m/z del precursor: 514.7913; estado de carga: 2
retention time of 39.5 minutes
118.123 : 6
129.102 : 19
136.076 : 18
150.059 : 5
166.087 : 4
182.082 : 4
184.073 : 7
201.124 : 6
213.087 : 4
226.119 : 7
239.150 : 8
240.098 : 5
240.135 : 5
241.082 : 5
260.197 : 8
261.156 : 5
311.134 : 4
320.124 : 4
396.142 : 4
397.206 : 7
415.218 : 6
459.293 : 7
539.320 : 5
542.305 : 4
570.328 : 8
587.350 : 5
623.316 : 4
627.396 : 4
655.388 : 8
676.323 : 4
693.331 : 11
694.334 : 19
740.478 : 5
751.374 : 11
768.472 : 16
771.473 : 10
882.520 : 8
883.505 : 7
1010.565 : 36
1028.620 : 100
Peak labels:
- 240.098: b2-H2O
- 241.082: b2-NH3
- 260.197: y2
- 311.134: b3-H2O
- 459.293: y4
- 570.328: y5-NH3
- 587.350: y5
- 623.316: b6-H2O
- 751.374: b7-H2O
- 771.473: y7
- 882.520: y8-H2O
- 883.505: y8-NH3
Candidates:
1. QEAIQAQKI - 60%
2. QEAIQQAIK - 25%
More than one sequence is compatible with the scan.
Precursor neutral mass: 1027.568 Da

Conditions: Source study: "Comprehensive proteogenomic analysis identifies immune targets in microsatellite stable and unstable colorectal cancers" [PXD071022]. Source organism: Homo sapiens. No enzymatic digestion preceded the measurement of these peptides. The mass spectrometer used for acquisition was Orbitrap Ascend.